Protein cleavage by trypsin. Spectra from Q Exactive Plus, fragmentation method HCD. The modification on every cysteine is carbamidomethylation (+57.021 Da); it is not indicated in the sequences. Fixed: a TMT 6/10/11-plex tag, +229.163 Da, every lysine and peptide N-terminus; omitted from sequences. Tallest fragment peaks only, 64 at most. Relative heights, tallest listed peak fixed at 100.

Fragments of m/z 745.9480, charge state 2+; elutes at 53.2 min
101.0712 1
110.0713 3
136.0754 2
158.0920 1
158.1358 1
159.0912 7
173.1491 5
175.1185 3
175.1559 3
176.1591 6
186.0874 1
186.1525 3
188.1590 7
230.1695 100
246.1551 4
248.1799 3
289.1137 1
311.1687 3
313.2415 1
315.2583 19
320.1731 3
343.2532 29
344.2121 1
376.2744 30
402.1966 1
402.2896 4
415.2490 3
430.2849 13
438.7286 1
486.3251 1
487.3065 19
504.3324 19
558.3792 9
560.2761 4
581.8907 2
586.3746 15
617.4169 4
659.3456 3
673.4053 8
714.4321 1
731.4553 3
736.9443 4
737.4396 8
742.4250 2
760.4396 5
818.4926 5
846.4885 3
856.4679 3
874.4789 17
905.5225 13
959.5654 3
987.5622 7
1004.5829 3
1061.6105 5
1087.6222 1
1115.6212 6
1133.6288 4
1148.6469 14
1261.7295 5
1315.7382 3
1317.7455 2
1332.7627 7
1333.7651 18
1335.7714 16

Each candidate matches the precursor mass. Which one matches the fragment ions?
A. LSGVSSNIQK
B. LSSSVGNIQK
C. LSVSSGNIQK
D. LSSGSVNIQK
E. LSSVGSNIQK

LSGVSSNIQK, choice A. Count the b and y ions that match: 18 for A, 12 for B, 12 for C, 12 for D and 14 for E.

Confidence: almost certain, 99%
What each peak is:
* 101.0712 = immonium Q
* 230.1695 = whole tag
* 289.1137 = SSN internal
* 315.2583 = a1
* 343.2532 = b1
* 376.2744 = y1
* 402.1966 = SSNI internal
* 402.2896 = a2
* 430.2849 = b2
* 486.3251 = y2-H2O
* 487.3065 = b3
* 504.3324 = y2
* 558.3792 = a4
* 586.3746 = b4
* 617.4169 = y3
* 673.4053 = b5
* 714.4321 = y4-NH3
* 731.4553 = y4
* 736.9443 = p-H2O²⁺
* 737.4396 = p-NH3²⁺
* 742.4250 = b6-H2O
* 760.4396 = b6
* 818.4926 = y5
* 846.4885 = a7
* 856.4679 = b7-H2O
* 874.4789 = b7
* 905.5225 = y6
* 959.5654 = a8
* 987.5622 = b8
* 1004.5829 = y7
* 1061.6105 = y8
* 1087.6222 = a9
* 1115.6212 = b9
* 1148.6469 = y9